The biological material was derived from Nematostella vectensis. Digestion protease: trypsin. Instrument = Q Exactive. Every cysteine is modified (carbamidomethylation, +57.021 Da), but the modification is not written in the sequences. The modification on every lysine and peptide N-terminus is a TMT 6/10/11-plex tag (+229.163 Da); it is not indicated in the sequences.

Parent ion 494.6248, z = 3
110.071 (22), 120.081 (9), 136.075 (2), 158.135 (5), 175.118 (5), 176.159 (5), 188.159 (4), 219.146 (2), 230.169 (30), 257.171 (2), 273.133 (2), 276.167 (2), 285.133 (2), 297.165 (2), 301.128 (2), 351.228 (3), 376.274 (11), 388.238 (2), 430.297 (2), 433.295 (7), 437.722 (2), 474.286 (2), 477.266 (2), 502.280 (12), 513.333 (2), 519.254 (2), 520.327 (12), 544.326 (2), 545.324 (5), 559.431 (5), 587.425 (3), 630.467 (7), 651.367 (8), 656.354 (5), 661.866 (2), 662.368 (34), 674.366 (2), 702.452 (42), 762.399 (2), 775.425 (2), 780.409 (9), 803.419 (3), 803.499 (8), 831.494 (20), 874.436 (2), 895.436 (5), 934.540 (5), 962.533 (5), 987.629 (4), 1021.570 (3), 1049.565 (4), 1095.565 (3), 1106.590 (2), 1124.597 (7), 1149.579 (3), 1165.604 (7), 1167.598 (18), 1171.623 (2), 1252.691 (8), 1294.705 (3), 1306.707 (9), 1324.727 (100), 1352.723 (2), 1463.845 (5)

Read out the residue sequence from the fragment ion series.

The precursor m/z of 494.6248 at charge 3+ translates to a neutral mass of 1480.853 Da.

Take water plus a proton (19.018) as the start and read the y series from the C-terminus:
y1 376.274: +357.256 = K(+229.16)
y2 433.295: +57.021 = G
y3 520.327: +87.032 = S
y4 651.367: +131.040 = M
y5 780.409: +129.042 = E
y6 895.436: +115.027 = D
MH+ - last y ion: 586.42 = K(+229.16) with the terminal +229.16

Here is the b series, read from the N-terminus and starting from a proton (1.007):
b1 587.425: +586.418 = K(+229.16) with the terminal +229.16
b2 702.452: +115.027 = D
b3 831.494: +129.042 = E
b4 962.533: +131.039 = M
b5 1049.565: +87.032 = S
b6 1106.590: +57.025 = G
End of the b ladder to MH+ - H2O: 357.26 = K(+229.16)

The peptide KDEMSGK is the match, with a theoretical mass of 1480.853 Da.

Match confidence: very high, 99%
Interpreted peaks:
  702.452 b2
  230.169 intact tag
  831.494 b3
  520.327 y3
  376.274 y1
  780.409 y5
  651.367 y4
  803.499 a3
  433.295 y2
  559.431 a1
  962.533 b4
  934.540 a4
  895.436 y6
  1049.565 b5
  587.425 b1
  1021.570 a5
  1106.590 b6
  762.399 y5-H2O